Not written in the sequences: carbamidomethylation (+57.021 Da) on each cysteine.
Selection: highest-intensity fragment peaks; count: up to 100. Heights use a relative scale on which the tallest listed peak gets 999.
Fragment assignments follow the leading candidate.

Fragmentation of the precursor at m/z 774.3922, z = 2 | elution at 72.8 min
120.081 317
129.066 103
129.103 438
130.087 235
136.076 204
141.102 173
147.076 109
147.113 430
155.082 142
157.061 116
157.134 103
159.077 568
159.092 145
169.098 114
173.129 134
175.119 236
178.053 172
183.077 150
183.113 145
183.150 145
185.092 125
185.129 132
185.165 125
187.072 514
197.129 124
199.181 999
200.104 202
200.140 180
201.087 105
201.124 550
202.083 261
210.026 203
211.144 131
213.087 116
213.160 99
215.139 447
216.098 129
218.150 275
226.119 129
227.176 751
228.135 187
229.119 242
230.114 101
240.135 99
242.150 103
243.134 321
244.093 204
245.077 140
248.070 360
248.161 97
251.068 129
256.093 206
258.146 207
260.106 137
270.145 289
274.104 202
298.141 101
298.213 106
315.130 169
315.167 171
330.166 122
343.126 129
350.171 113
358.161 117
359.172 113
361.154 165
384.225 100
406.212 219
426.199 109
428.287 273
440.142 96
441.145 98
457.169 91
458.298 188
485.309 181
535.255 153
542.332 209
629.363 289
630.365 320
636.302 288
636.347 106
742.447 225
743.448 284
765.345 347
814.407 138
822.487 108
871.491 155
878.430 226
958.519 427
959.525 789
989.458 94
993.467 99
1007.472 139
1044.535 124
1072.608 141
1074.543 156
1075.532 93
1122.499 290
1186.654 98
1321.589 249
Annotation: a2+ (199.181); b2+ (227.176); y1-H2O+ (129.103); y1+ (147.113); y6+ (765.345); y9+ (1122.499); y5+ (636.302); y11+ (1321.589); y1-NH3+ (130.087); y7+ (878.430); y3+ (406.212); y2-NH3+ (258.146); int. AQD (315.130); y4+ (535.255); y8+ (1007.472); int. DEI (358.161); b3+ (298.213); y8-H2O+ (989.458)
Top hit: ILAQDEIETEMQK
Confidence in the match: high, 90%
PTMs: none | Formula: C65H110N16O25S | Mass error: +9.7 ppm | Intensity explained: 26% | Backbone bonds with an ion: 10 of 12 | Order not fixed by the main ion series: M11-Q12

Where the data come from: Conditions of this sample: organism: Montipora capitata; material: coral tissue and skeletal matrix. The digest was prepared with trypsin. Spectra were acquired by HCD fragmentation; the instrument was Q Exactive.